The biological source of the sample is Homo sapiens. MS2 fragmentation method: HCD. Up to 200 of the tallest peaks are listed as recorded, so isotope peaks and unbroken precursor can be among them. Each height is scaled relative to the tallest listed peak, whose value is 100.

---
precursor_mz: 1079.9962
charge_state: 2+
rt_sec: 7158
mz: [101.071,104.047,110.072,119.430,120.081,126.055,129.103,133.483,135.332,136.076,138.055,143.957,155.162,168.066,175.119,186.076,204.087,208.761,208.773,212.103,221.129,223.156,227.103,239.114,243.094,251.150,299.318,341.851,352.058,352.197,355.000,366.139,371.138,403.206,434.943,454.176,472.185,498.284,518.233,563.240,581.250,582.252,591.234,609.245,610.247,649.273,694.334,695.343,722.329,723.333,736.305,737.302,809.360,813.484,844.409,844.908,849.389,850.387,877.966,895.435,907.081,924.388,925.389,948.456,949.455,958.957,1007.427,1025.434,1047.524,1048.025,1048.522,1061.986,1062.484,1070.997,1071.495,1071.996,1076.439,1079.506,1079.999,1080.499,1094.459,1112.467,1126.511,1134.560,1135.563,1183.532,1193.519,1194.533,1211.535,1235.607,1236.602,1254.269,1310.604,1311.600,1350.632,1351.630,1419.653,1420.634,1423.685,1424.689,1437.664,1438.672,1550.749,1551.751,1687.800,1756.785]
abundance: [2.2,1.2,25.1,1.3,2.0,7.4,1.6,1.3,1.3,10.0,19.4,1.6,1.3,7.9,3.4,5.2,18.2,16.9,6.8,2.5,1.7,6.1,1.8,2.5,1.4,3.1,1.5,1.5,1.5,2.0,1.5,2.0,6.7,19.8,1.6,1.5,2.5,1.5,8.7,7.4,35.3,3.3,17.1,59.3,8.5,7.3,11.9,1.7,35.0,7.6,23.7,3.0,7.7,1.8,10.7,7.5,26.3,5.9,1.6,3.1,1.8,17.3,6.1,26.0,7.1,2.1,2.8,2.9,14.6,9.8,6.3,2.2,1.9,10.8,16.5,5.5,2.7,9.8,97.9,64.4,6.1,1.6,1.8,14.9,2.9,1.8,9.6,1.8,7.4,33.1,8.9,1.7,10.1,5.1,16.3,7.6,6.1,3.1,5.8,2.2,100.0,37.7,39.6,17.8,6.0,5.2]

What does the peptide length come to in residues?
19 residues long.

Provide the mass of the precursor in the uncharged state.
The m/z less the proton mass (1.00728), all multiplied by 2, is 2157.978 Da.

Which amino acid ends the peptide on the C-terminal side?
Residue: arginine (R).

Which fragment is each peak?
175.119 (y1 +R), 403.206 (y3 +NN), 518.233 (y4 +D), 649.273 (y5 +M), 736.305 (y6 +S), 849.389 (y7 +L), 948.456 (y8 +V), 1047.524 (y9 +V), 1134.560 (y10 +S), 1235.607 (y11 +T), 1350.632 (y12 +D), 1437.664 (y13 +S), 1550.749 (y14 +I), 1687.800 (y15 +H), 844.409 (y15²⁺), 958.957 (y17²⁺ +QT), 371.138 (b3 +(pyro)-QMQ), 472.185 (b4 +T), 609.245 (b5 +H), 722.329 (b6 +I), 809.360 (b7 +S), 924.388 (b8 +D), 1025.434 (b9 +T), 1112.467 (b10 +S), 1211.535 (b11 +V), 1310.604 (b12 +V), 1423.685 (b13 +L), 1756.785 (b16 +SMD), 1419.653 (y13-H2O), 1420.634 (y13-NH3), 454.176 (b4-H2O), 591.234 (b5-H2O), 1007.427 (b9-H2O), 1094.459 (b10-H2O), 1193.519 (b11-H2O), 581.250 (a5), 694.334 (a6), 1070.997 (p-H2O²⁺), 1079.999 (p²⁺), 223.156 (HI-CO internal), 239.114 (TH internal), 251.150 (HI internal), 352.197 (THI internal), 101.071 (Imm-Q), 110.072 (Imm-H), 582.252 (a5 13C), 610.247 (b5 13C), 695.343 (a6 13C), 723.333 (b6 13C), 737.302 (y6 13C), 844.908 (y15²⁺ 13C), 850.387 (y7 13C), 925.389 (b8 13C), 949.455 (y8 13C), 1048.522 (y9 13C), 1071.495 (p-H2O²⁺ 13C), 1071.996 (p-H2O²⁺ 13C2), 1080.499 (p²⁺ 13C), 1135.563 (y10 13C), 1236.602 (y11 13C), 1311.600 (b12 13C), 1351.630 (y12 13C), 1424.689 (b13 13C), 1438.672 (y13 13C), 1551.751 (y14 13C)

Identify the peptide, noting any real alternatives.
(pyro)-QMQTHISDTSVVLSMDNNR
Reliability: 99%